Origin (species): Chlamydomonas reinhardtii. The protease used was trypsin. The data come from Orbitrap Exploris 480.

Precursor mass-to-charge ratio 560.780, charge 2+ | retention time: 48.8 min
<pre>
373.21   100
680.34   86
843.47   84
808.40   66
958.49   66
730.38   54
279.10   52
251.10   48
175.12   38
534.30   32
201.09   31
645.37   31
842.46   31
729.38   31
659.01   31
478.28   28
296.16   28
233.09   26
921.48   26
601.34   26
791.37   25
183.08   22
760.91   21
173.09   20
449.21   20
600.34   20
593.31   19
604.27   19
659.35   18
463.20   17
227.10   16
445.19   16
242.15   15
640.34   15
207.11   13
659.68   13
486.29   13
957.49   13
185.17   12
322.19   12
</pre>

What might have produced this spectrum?
#1 YDIENLPEK: near certain

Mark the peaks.
251.10 a2, 279.10 b2, 373.21 y3, 486.29 y4, 600.34 y5, 729.38 y6, 842.46 y7, 957.49 y8

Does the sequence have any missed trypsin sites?
None present.

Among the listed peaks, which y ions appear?
y3, y4, y5, y6, y7 and y8.

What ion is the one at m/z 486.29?
At m/z 486.29 the ion is y4, which denotes the last 4 residues (LPEK), charge 1+.